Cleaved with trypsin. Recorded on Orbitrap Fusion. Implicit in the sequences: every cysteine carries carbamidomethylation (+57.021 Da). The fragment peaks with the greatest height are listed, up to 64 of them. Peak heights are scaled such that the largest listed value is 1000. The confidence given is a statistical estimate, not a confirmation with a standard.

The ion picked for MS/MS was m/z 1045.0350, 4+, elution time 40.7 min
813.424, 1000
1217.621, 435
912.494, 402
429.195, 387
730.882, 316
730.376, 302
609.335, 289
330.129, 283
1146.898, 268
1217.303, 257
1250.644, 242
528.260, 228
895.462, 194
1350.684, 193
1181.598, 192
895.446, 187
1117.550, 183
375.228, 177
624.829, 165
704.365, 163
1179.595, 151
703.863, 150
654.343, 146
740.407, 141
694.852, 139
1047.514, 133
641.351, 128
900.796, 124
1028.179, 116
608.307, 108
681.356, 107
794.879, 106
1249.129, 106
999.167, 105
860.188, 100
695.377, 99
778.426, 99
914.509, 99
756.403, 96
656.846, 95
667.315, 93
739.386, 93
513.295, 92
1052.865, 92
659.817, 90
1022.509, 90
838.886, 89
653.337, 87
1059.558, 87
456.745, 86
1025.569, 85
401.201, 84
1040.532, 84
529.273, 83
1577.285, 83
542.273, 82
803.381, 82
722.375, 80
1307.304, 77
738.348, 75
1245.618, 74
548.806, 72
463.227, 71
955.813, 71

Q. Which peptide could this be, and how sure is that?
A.
1. VDDVVIVSGHNLGTAPIEDAINEHQAVAESAIVGFPHDIK	confident, 99%

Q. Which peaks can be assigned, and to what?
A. y(3) 375.228, y(5) 609.335, y(6) 756.403, y(7) 813.424, y(8) 912.494, y(8)^2 456.745, y(9) 1025.569, y(9)^2 513.295, y(10)^2 548.806, y(12)^2 656.846, y(23)^2 1245.618, y(25)^2 1350.684, y(25)^3 900.796, y(30)^3 1052.865, y(32)^3 1117.550, y(34)^3 1179.595, y(35)^3 1217.303, b(3) 330.129, b(4) 429.195, b(5) 528.260, b(6) 641.351, b(7) 740.407, b(12)^2 624.829, b(13)^2 653.337, b(14)^2 703.863, b(15)^2 739.386, b(28)^3 955.813, y(8)-17 895.462, y(19)-18^2 1022.509, b(14)-18^2 694.852, b(15)-18^2 730.376, b(15)-17^2 730.882, a(4) 401.201, prec-18^4 1040.532, PHDI internal 463.227, b(14)^2 13C 704.365

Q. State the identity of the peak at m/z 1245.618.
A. m/z: 1245.618 | Ion: y(23)^2 | Description: the last 23 residues (EDAINEHQAVAESAIVGFPHDIK), charge 2+

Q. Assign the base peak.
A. The m/z 813.424 peak is y(7), meaning the last 7 residues (GFPHDIK), charge 1+.

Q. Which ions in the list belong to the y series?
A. y3, y5, y6, y7, y8, y9, y10, y12, y23, y25, y30, y32, y34 and y35.

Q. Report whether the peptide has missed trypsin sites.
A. No missed cleavages.